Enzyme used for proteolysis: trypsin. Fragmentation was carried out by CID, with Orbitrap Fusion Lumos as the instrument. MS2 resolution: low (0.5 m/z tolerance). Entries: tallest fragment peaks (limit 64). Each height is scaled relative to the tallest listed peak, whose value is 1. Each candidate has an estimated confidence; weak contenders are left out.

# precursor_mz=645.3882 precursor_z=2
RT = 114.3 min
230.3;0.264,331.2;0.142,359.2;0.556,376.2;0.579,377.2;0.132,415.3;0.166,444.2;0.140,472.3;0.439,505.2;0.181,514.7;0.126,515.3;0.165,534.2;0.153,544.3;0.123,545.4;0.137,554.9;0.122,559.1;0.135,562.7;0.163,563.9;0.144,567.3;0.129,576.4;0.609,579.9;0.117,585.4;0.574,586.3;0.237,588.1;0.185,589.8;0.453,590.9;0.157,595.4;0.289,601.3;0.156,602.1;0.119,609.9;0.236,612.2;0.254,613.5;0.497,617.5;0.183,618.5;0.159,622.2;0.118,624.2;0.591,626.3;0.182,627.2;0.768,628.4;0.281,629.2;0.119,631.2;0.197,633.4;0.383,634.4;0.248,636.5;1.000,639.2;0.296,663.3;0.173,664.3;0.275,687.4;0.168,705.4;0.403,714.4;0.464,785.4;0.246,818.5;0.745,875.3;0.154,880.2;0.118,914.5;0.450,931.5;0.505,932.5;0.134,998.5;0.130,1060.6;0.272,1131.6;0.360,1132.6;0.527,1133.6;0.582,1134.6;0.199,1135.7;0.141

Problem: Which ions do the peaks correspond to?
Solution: 376.2 y1 | 505.2 y2 | 576.4 y3 | 705.4 y4 | 818.5 y5 | 931.5 y6 | 359.2 b1 | 472.3 b2 | 585.4 b3 | 714.4 b4 | 785.4 b5 | 914.5 b6 | 687.4 y4-H2O | 567.3 b3-H2O | 331.2 a1 | 444.2 a2 | 636.5 precursor-H2O++ | 377.2 y1 isotope | 586.3 b3 isotope | 932.5 y6 isotope

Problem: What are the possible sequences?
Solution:
1. (tmt)-EIIEAEK(tmt) - 0.99

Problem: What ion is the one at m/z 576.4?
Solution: The ion observed at m/z 576.4 is y3. It represents the last 3 residues (AEK), charge 1+.

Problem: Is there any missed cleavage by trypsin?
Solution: No site was missed.

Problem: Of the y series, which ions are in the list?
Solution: y1, y2, y3, y4, y5 and y6.

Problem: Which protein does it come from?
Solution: Integrin subunit alpha 9 (Itga9, D3ZN51), residues 1134 to 1140.